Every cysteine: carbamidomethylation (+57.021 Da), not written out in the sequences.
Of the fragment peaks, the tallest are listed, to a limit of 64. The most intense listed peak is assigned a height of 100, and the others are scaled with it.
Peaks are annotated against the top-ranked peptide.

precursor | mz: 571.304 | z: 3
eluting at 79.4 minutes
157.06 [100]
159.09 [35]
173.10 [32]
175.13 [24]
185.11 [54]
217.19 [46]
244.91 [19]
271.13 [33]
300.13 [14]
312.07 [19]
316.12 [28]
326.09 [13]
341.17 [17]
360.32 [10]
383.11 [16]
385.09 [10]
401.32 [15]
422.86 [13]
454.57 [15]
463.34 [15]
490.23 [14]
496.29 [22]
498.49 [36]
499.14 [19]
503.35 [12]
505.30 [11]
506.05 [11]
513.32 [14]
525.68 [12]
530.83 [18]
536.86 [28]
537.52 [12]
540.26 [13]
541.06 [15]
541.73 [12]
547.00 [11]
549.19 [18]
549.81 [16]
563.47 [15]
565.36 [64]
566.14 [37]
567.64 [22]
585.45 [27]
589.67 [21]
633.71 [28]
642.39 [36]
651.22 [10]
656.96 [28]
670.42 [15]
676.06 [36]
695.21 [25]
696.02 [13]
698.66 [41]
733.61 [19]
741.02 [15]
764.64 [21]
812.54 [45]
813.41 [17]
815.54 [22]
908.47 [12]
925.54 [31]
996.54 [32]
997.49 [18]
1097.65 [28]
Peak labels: {"a2 or y1-H2O": 157.06, "precursor-H2O+++": 565.36, "b2": 185.11, "y7": 812.54, "y12++": 698.66, "y11++": 642.39, "imm(W)": 159.09, "y9": 996.54, "y8": 925.54, "b3": 316.12, "y10": 1097.65, "y1": 175.13, "y4": 496.29, "y13++": 764.64, "y2": 312.07, "y10++": 549.19, "y9 13C": 997.49, "y7 13C": 813.41, "y3": 383.11, "y8++": 463.34, "a4": 401.32, "y8-NH3": 908.47}
Putative IDs:
- ALMLWTALNSDIAHR	secure
Modifications: none
Elemental formula: C76H122N22O21S
Intensity explained: 46%
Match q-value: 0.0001

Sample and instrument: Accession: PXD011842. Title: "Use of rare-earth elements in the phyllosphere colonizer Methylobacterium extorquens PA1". The sample was sourced from Methylorubrum extorquens PA1. The sample: strain: PA1; material: bacterial cells; setting: in planta (Arabidopsis thaliana phyllosphere). The peptides result from digestion with trypsin. The mass spectrometer used was Orbitrap Fusion, with HCD as the fragmentation method. Fragment m/z values are accurate only to about 0.5.